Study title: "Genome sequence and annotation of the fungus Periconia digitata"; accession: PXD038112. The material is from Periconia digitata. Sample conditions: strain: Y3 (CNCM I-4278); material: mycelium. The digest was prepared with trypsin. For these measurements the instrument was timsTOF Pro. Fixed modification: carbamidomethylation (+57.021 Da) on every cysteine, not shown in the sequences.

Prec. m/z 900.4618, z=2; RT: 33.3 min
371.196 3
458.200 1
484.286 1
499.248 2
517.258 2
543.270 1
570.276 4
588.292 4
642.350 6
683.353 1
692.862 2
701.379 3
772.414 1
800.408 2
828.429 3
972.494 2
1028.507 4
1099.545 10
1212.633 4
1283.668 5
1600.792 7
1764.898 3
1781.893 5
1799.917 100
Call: LSNTTAIAEAWSALSHK
Match probability: 0.99
Formula: C79H126N22O26; Monoisotopic mass: 1798.9214 Da; Share of listed intensity explained: 90%; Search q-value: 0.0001; Protein match: Tubulin alpha chain (PDIGIT_LOCUS4199, A0A9W4XSH8); Location: 476-492; Cleavage: one end was not made by the enzyme
Explained peaks:
371.196 3 y3+
458.200 1 internal AEAW
484.286 1 y4+
499.248 2 b5-H2O+
517.258 2 b5+
543.270 1 ?
570.276 4 b6-H2O+
588.292 4 b6+
642.350 6 y6+
683.353 1 ?
692.862 2 y13++
701.379 3 b7+
772.414 1 b8+
800.408 2 y15++
828.429 3 y7+
972.494 2 b10+
1028.507 4 y9+
1099.545 10 y10+
1212.633 4 y11+
1283.668 5 y12+
1600.792 7 ?
1764.898 3 ?
1781.893 5 ?
1799.917 100 precursor+